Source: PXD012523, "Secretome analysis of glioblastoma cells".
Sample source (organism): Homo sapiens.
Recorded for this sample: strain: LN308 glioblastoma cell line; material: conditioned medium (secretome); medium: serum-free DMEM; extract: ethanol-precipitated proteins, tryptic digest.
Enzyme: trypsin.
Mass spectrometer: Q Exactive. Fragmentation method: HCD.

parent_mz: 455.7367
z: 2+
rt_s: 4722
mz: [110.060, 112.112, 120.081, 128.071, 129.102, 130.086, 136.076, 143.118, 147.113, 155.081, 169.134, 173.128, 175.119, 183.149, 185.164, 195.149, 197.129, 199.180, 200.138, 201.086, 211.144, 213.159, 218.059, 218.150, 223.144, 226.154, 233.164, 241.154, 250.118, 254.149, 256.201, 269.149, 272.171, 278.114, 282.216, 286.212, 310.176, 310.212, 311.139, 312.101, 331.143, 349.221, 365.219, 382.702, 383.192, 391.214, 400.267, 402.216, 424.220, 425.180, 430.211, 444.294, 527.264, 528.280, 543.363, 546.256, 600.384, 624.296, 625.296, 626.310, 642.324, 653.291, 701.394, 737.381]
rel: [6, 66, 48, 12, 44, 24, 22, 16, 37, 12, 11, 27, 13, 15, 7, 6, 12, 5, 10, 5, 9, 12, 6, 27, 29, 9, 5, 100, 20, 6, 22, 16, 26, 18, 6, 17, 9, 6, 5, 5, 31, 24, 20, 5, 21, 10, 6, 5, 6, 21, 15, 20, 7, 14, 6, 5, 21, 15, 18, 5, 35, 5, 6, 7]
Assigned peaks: 147.113 [y(1) +K], 218.150 [y(2) +A], 365.219 [y(3) +F], 528.280 [y(4) +Y], 642.324 [y(5) +N], 269.149 [b(2) +(+26)-EL], 383.192 [b(3) +N], 546.256 [b(4) +Y], 129.102 [y(1)-H2O], 130.086 [y(1)-NH3], 200.138 [y(2)-H2O], 625.296 [y(5)-NH3], 128.071 [a(1)], 241.154 [a(2)], 425.180 [int. NYF], 120.081 [Imm-F], 136.076 [Imm-Y]
What it could be:
1. (+26)-ELNYFAK: high, 90%
Mods: an acetaldehyde adduct on the N-terminus | Calculated monoisotopic mass: 909.4596 Da | Precursor error: -0.8 ppm | Explained intensity: 44% | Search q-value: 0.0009 | Protein: Phosphoglycerate kinase 1 (PGK1, P00558) | Protein's organism: Homo sapiens